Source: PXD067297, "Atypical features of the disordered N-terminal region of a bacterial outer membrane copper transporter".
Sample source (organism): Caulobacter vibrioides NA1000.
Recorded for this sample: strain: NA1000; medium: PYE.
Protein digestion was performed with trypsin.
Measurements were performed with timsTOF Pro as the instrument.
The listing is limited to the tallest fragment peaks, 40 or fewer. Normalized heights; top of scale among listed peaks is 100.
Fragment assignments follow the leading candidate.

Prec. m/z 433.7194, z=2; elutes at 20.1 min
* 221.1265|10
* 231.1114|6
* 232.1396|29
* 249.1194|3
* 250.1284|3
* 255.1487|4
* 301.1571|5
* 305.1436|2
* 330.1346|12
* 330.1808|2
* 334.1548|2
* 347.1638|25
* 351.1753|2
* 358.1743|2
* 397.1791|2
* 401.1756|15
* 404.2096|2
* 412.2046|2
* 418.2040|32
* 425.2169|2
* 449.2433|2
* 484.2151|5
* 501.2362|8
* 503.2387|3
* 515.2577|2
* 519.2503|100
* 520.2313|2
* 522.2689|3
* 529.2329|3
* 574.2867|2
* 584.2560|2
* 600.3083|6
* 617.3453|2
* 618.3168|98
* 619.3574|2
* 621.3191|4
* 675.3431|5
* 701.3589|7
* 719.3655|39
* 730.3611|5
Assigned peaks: 221.1265 [a2]; 231.1114 [b2-H2O]; 232.1396 [y2]; 249.1194 [b2]; 330.1346 [y3-NH3]; 347.1638 [y3]; 401.1756 [y4-NH3]; 418.2040 [y4]; 449.2433 [b4]; 600.3083 [y6-H2O]; 618.3168 [y6]; 701.3589 [y7-H2O]; 719.3655 [y7]
First choice: FTLSADGR
ID confidence: very high, 98%
Mods: none
Formula: C37H59N11O13
Share of listed intensity explained: 62%
Bonds covered: 5 of 7
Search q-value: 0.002
From protein: Fructose-1,6-bisphosphatase class 1 (fbp, Q9A8G9)
Residues: 183-190
Taxon: Caulobacter vibrioides
Precursor neutral mass: 865.424 Da
Order not shown by the fragments: L3-S4, G7-R8